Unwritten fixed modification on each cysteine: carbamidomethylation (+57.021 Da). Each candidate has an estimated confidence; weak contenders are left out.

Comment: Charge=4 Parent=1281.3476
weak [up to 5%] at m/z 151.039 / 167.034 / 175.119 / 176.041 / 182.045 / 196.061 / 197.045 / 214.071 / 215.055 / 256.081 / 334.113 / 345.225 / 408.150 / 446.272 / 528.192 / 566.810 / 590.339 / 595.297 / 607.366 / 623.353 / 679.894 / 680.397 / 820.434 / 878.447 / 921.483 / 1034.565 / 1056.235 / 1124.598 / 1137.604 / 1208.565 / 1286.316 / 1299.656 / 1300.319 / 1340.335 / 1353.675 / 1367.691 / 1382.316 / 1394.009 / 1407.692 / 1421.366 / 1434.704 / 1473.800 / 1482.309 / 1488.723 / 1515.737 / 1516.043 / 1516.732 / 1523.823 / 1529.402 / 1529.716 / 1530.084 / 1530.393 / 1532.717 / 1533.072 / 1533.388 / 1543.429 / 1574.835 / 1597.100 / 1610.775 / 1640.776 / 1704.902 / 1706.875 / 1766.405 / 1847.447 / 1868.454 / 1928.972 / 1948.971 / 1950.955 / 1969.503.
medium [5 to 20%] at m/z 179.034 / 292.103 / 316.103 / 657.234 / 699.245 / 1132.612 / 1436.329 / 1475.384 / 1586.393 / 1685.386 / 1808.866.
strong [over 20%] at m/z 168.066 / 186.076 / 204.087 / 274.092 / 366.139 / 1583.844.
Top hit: LSLHRPALEDLLLGSEAN[Glycan:HexNAc6Hex4NeuAc1]LTCTLTGLR via the M+1 peak
Match probability: 90%
Could also be: none
PTMs: an N-glycan of composition HexNAc6Hex4NeuAc1 on N18
Bond coverage: 10 of 26
Order not shown by the fragments: L1-R5, P6-D10, L13-N18, C21-L23, G25-L26
What each peak is: 204.09 (ox HexNAc), 366.14 (ox HexHexNAc), 168.07 (ox HexNAc-2H2O), 186.08 (ox HexNAc-H2O), 274.09 (ox NeuAc-H2O), 1583.84 (Y1^2), 657.23 (ox HexHexNAcNeuAc), 292.10 (ox NeuAc), 1132.61 (b10), 1685.39 (Y2^2), 1056.24 (Y1^3), 528.19 (ox Hex2HexNAc), 175.12 (y1), 1482.31 (Y0^2), 566.81 (b10^2), 921.48 (y8), 820.43 (y7), 607.37 (b5), 446.27 (y4), 590.34 (b5-NH3), 1034.57 (y9), 680.40 (b12^2 iso1), 1847.45 (Y4^2), 1766.41 (Y3^2), 679.89 (b12^2), 345.23 (y3), 623.35 (b11^2)

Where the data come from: The sample: material: plasma. Proteolysis was carried out with trypsin. The spectra were recorded with HCD fragmentation.